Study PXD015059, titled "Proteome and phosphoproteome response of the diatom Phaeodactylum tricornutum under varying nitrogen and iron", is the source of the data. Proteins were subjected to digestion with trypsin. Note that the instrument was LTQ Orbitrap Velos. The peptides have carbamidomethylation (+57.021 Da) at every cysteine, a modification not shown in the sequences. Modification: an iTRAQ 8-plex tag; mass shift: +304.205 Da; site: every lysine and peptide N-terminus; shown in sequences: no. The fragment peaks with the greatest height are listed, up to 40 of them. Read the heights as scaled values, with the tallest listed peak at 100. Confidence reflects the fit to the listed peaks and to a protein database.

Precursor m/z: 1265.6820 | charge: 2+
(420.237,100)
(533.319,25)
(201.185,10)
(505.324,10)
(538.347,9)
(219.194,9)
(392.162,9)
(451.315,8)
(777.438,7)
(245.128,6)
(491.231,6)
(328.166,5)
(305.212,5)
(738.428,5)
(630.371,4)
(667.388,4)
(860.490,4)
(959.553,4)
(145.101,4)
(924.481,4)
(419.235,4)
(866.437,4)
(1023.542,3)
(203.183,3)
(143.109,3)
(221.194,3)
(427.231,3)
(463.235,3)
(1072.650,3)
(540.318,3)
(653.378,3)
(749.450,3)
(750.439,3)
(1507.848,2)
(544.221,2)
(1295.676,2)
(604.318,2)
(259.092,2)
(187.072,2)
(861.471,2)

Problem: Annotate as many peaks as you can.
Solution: {"187.07": "internal GE", "245.13": "internal PF", "259.09": "internal EE", "305.21": "tag ion", "392.16": "internal PFM(ox)", "420.24": "b_1", "451.32": "y_1", "491.23": "internal PFM(ox)V", "505.32": "a_2", "533.32": "b_2", "538.35": "y_2", "630.37": "b_3", "667.39": "y_3", "738.43": "y_4", "749.45": "a_4", "777.44": "b_4", "924.48": "b_5", "1023.54": "b_6"}

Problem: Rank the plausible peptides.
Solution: DIPFM(ox)VIVGEEELAESK
Match probability: 99%

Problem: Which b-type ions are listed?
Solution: b1, b2, b3, b4, b5 and b6.